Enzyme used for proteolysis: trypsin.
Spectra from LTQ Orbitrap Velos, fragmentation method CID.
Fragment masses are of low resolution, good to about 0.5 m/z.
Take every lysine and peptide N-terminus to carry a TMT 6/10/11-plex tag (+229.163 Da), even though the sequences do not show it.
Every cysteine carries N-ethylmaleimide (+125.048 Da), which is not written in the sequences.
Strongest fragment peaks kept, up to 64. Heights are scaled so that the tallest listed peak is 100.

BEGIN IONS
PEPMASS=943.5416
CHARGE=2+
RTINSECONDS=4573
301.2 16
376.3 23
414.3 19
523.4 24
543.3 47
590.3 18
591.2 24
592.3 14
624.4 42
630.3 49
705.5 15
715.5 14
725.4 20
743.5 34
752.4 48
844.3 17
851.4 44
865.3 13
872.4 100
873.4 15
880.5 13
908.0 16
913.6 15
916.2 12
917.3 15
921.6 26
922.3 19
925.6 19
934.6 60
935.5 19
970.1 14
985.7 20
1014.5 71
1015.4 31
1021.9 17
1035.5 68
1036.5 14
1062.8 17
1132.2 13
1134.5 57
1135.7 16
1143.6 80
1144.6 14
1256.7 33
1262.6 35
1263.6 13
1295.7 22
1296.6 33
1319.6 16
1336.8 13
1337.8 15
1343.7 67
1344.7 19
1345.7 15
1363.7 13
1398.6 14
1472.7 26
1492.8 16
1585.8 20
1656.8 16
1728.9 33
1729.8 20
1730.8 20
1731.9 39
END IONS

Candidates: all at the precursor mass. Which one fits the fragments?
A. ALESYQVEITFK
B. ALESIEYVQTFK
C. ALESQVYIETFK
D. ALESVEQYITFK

B

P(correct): 99%
Assigned peaks: 301.2 b1 | 376.3 y1 | 414.3 b2 | 523.4 y2 | 543.3 b3 | 624.4 y3 | 630.3 b4 | 725.4 b5-H2O | 743.5 b5 | 752.4 y4 | 851.4 y5 | 872.4 b6 | 873.4 b6 M+1 | 934.6 prec-H2O++ | 1014.5 y6 | 1015.4 y6 M+1 | 1035.5 b7 | 1036.5 b7 M+1 | 1134.5 b8 | 1143.6 y7 | 1144.6 y7 M+1 | 1256.7 y8 | 1262.6 b9 | 1263.6 b9 M+1 | 1343.7 y9 | 1344.7 y9 M+1 | 1363.7 b10 | 1472.7 y10 | 1492.8 b11-H2O | 1585.8 y11